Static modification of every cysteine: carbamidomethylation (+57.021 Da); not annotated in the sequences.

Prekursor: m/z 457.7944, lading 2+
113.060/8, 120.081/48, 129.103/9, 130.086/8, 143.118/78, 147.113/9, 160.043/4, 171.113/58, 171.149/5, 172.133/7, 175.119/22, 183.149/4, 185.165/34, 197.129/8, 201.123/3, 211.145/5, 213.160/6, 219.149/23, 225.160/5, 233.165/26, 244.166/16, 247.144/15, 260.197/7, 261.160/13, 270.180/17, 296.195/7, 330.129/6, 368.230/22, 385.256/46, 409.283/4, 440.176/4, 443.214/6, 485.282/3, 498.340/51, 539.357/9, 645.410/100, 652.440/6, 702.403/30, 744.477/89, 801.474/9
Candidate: AVVFLPLR (confidence 99%)
Modifications: none | Precursor mass error: -0.7 ppm | Share of listed intensity explained: 74% | Cleavages seen: 5 of 7 | Species: Trypanosoma brucei | Measured neutral mass: 913.574 Da | Order taken from the database: A1-V2, P6-L7
Interpreted peaks: y5 at 645.410; y6 at 744.477; a2 at 143.118; b2 at 171.113; y4 at 498.340; imm F at 120.081; y3 at 385.256; internal FL-CO at 233.165; internal VF-CO at 219.149; y1 at 175.119; y3-NH3 at 368.230; b3 at 270.180; internal VF at 247.144; internal FL at 261.160; internal LP at 211.145; internal LP-CO at 183.149

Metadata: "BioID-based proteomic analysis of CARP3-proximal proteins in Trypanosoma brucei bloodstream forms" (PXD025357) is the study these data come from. Taxon: Trypanosoma brucei. The sample: material: cells; time: bloodstream form. Proteolytic enzyme: trypsin. Recorded on Q Exactive. The peak lists were processed by MaxQuant, which moves fragments of known charge to their 1+ m/z.